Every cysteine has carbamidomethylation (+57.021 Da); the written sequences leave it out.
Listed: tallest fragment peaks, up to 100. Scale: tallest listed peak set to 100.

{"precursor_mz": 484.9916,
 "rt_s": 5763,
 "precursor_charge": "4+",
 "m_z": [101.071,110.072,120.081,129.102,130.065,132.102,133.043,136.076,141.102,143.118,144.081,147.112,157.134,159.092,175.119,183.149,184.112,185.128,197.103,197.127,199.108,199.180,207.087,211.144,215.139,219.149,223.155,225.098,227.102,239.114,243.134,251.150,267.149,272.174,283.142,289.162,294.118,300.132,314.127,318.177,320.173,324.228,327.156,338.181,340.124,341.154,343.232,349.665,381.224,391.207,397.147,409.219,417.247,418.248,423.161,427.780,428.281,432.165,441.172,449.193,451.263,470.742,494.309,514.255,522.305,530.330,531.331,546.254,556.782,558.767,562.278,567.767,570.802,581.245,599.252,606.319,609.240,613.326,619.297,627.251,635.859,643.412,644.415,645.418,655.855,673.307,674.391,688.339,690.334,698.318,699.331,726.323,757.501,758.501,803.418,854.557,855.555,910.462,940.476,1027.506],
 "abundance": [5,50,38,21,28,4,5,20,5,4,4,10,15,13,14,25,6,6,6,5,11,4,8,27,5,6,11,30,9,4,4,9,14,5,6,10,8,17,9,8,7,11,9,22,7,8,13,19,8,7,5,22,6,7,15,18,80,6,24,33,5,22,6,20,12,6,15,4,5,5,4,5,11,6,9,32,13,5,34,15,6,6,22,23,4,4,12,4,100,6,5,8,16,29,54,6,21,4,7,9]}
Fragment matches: 690.334 is y_6, 803.418 is y_7, 110.072 is immonium H, 619.297 is y_5, 449.193 is y_3, 606.319 is y_11++, 225.098 is y_3++, 441.172 is b_4, 338.181 is int. LSH, 409.219 is int. ALSH, 470.742 is y_8++, 514.255 is y_9++, 627.251 is b_5, 423.161 is b_4-H2O, 157.134 is int. AL-CO, 175.119 is y_1, 609.240 is b_5-H2O, 159.092 is immonium W, 223.155 is int. HI-CO, 570.802 is y_10++, 289.162 is y_2, 599.252 is a_5, 314.127 is b_5++, 1027.506 is y_9, 251.150 is int. HI, 726.323 is b_6, 320.173 is int. LSH-H2O, 940.476 is y_8, 340.124 is b_3, 185.128 is int. AL, 432.165 is y_3-NH3, 558.767 is b_10-H2O++, 451.263 is int. LSHI, 567.767 is b_10++, 133.043 is immonium C(cam), 562.278 is y_4, 673.307 is y_6-NH3, 688.339 is b_13++, 655.855 is y_12++, 239.114 is int. HT
First choice: [Formyl]-SSHTWVALSHIAGLCNR, possible, 55%; alternatively S[Formyl]SHTWVALSHIAGLCNR, unlikely, 15%; alternatively SS[Formyl]HTWVALSHIAGLCNR, unlikely, 15%; alternatively SSHT[Formyl]WVALSHIAGLCNR, unlikely, 5%
Protein: Sodium/potassium-transporting ATPase subunit alpha-3 (Atp1a3, Q6PIC6) | Observed mass: 1935.937 Da

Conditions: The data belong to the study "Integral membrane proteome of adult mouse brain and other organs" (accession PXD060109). Source organism: Mus musculus. Sample details: genotype: wild type; material: forebrain; extract: integral membrane fraction (carbonate-extracted); time: adult. The protease here was trypsin.